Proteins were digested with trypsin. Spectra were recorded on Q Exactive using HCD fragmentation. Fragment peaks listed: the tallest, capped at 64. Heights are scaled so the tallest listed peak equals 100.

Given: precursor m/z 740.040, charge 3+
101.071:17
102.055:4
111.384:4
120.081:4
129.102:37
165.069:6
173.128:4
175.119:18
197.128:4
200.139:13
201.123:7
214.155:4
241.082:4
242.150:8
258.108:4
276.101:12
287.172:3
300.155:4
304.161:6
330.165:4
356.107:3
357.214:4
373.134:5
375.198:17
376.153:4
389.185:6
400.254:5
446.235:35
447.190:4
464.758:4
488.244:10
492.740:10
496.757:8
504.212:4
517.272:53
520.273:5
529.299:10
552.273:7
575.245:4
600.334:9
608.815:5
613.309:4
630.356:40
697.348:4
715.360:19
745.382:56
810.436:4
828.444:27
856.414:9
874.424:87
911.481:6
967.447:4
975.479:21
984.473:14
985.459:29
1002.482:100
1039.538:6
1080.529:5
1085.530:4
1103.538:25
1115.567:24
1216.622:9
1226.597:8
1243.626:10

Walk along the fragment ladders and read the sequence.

Precursor m/z 740.040 at 3+ works out to 2217.098 Da neutral mass.

Series: y; read from: C-terminus; start: water plus a proton (19.018):
y1 175.119: +156.101 = R
y2 304.161: +129.042 = E
y3 375.198: +71.037 = A
y4 446.235: +71.037 = A
y5 517.272: +71.037 = A
y6 630.356: +113.084 = L/I
y7 745.382: +115.026 = D
y8 874.424: +129.042 = E
y9 1002.482: +128.058 = Q
y10 1115.567: +113.085 = L/I
y11 1243.626: +128.059 = Q
How far from the last y ion to MH+? 974.48 = unidentified residues

From the N-terminus, the b series, with one proton (1.007) as its origin:
b2 200.139: +199.132 = maybe A + K; order not shown
b3 287.172: +87.033 = S
b4 400.254: +113.082 = L/I
b5 529.299: +129.045 = E
b6 600.334: +71.035 = A
b7 715.360: +115.026 = D
b8 828.444: +113.084 = L/I
b9 975.479: +147.035 = M(+15.99)
b10 1103.538: +128.059 = Q
b11 1216.622: +113.084 = L/I

The steps fix {199.132}SLEADLM(+15.99)QLQEDLAAAER, where a mass stands for residues that they leave open. I and L are not distinguished.

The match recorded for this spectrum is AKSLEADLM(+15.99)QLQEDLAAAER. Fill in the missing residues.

199.132 = AK (calculated 199.132)
Peptide mass: 2217.095 Da (calculated).

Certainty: near certain, 99%
Ion assignments:
Q immonium: 101.071
E immonium: 102.055
int SL-CO: 173.128
y1: 175.119
b2: 200.139
int SL: 201.123
int QL-CO: 214.155
int QL: 242.150
int QE: 258.108
int M(+15.99)Q: 276.101
b3: 287.172
int ADL: 300.155
y2: 304.161
int SLE: 330.165
int QED: 373.134
y3: 375.198
int DLM(+15.99): 376.153
int LM(+15.99)Q: 389.185
b4: 400.254
y4: 446.235
int ADLM(+15.99): 447.190
b9++: 488.244
y9-H2O++: 492.740
int DLM(+15.99)Q: 504.212
y5: 517.272
b5: 529.299
b10++: 552.273
b6: 600.334
b11++: 608.815
y11-H2O++: 613.309
y6: 630.356
b7-H2O: 697.348
b7: 715.360
y7: 745.382
b8-H2O: 810.436
b8: 828.444
y8-H2O: 856.414
y8: 874.424
b9-CH4SO: 911.481
b9: 975.479
y9-H2O: 984.473
y9-NH3: 985.459
y9: 1002.482
b10-CH4SO: 1039.538
b10-H2O: 1085.530
b10: 1103.538
y10: 1115.567
b11: 1216.622
y11-NH3: 1226.597
y11: 1243.626